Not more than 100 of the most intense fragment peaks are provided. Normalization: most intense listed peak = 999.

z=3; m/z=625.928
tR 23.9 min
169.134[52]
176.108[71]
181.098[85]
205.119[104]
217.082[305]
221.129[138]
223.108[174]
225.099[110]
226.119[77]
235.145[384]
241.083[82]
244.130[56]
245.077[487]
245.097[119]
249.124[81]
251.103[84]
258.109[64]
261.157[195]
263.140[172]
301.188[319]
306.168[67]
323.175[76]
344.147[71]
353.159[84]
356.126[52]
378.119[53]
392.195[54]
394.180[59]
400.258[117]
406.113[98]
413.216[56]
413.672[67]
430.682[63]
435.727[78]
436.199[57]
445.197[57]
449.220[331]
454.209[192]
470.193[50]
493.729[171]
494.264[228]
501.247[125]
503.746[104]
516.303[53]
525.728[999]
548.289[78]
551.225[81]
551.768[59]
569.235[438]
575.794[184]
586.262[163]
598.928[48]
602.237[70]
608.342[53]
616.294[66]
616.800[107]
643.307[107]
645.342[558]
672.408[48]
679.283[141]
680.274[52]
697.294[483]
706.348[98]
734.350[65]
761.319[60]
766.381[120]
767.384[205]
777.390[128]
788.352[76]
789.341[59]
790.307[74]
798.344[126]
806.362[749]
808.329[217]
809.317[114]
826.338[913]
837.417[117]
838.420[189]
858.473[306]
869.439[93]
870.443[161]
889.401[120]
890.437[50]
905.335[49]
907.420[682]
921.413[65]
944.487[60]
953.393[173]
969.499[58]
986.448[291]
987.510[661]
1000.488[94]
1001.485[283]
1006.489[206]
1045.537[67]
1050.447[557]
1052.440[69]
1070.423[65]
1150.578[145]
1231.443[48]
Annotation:
261.16: y2
392.20: y3
449.22: y4
548.29: y5
645.34: y6
323.18: y6²⁺
806.36: y7
953.39: y8
1050.45: y9
525.73: y9²⁺
225.10: b2
353.16: b3
454.21: b4
569.24: b5
697.29: b6
826.34: b7
413.67: b7²⁺
1070.42: b9
1231.44: b10
244.13: y2-NH3
889.40: y8-CH4SO
986.45: y9-CH4SO
493.73: y9-CH4SO²⁺
436.20: b4-H2O
551.23: b5-H2O
679.28: b6-H2O
680.27: b6-NH3
809.32: b7-NH3
798.34: a7
217.08: internal TD
245.10: internal PM[+15.9949]
258.11: internal QE
406.11: internal PM[+15.9949]C[+58.0055]
470.19: internal DQEP
602.24: internal PM[+15.9949]C[+58.0055]PV
ID: HSQTDQEPM[+15.9949]C[+58.0055]PVGMNK [90%]
Neutral mass: 1874.762 Da

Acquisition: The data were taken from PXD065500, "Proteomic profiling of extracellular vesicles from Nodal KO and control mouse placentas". Species of origin: Mus musculus. Sample conditions: material: placental extracellular vesicles; time: embryonic day 10.5; extract: size exclusion chromatography EVs, gel band. Digestion: trypsin. Recorded on Orbitrap Fusion.